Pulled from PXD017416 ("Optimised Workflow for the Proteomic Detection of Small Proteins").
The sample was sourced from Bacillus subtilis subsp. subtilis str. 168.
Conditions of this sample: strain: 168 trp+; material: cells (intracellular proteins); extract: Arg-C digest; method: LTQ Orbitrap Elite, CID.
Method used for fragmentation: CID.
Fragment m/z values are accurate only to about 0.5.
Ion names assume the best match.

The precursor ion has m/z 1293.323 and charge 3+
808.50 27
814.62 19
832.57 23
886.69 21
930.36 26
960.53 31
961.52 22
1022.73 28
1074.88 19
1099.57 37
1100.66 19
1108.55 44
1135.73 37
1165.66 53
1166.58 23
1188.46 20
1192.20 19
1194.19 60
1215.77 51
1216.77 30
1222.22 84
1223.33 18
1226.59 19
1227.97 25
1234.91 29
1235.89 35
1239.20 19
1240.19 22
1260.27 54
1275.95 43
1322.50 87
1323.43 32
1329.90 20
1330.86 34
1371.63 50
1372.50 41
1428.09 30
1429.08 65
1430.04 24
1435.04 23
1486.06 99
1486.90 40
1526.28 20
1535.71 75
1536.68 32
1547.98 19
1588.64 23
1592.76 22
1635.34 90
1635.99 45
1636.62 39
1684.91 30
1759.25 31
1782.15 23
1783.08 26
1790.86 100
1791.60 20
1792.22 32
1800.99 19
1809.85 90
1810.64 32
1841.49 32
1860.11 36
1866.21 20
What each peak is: 808.50 b(8); 832.57 y(8); 960.53 y(9); 961.52 y(9) 13C; 1022.73 b(10); 1108.55 y(21)++; 1135.73 b(11); 1165.66 y(22)++; 1194.19 y(34)+++; 1215.77 y(12); 1222.22 y(23)++; 1227.97 y(35)+++; 1234.91 b(12); 1260.27 y(36)+++; 1322.50 y(25)++; 1330.86 y(13); 1371.63 y(26)++; 1435.04 b(14); 1486.06 y(28)++; 1535.71 y(29)++; 1547.98 b(15); 1635.34 y(31)++; 1684.91 y(32)++; 1790.86 y(34)++; 1809.85 b(35)++; 1860.11 y(18); 1866.21 b(36)++
Interpretation: VPTPNVSLVDLVAELNQEVTAEEVN[Deamidated]AALKEAAEGDLK via the M+1 peak
Posterior probability: 0.45
Lower-ranked matches: VPTPNVSLVDLVAELN[Deamidated]QEVTAEEVN[Deamidated]AALKEAAEGDLK, 0.25; VPTPNVSLVDLVAELN[Deamidated]Q[Deamidated]EVTAEEVNAALKEAAEGDLK, 0.05; VPTPNVSLVDLVAELNQ[Deamidated]EVTAEEVN[Deamidated]AALKEAAEGDLK, 0.05; something else, 0.20
Protein: Glyceraldehyde-3-phosphate dehydrogenase 1 (gapA, P09124); Protein's organism: Bacillus subtilis; Measured neutral mass: 3876.947 Da (M+1 peak)